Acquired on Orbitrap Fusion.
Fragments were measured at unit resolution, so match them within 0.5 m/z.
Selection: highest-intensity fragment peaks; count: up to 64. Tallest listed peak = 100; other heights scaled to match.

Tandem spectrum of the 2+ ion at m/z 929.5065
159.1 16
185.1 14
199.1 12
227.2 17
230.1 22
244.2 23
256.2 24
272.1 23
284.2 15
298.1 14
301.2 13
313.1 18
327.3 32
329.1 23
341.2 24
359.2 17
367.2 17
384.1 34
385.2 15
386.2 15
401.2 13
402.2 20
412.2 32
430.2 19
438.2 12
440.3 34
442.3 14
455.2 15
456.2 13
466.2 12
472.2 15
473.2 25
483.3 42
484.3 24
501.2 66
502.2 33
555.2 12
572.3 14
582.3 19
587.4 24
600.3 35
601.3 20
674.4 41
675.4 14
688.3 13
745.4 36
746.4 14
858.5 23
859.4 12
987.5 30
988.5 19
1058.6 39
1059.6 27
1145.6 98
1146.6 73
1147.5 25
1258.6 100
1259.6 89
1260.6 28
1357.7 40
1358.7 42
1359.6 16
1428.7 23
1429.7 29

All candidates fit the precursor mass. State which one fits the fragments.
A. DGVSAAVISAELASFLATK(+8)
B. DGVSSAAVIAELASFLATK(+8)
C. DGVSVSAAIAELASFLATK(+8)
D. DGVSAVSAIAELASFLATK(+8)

Choose A, DGVSAAVISAELASFLATK(+8). b and y ions with a match: 18 for A, 11 for B, 11 for C and 13 for D.

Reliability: confident
Ion assignments:
  256.2 y2
  327.3 y3
  440.3 y4
  587.4 y5
  674.4 y6
  745.4 y7
  858.5 y8
  987.5 y9
  1058.6 y10
  1145.6 y11
  1258.6 y12
  1357.7 y13
  1428.7 y14
  272.1 b3
  359.2 b4
  430.2 b5
  501.2 b6
  600.3 b7
  341.2 b4-H2O
  412.2 b5-H2O
  483.3 b6-H2O
  582.3 b7-H2O
  244.2 a3
  402.2 a5
  473.2 a6
  572.3 a7
  675.4 y6 isotope
  746.4 y7 isotope
  859.4 y8 isotope
  988.5 y9 isotope
  1059.6 y10 isotope
  1146.6 y11 isotope
  1259.6 y12 isotope
  1358.7 y13 isotope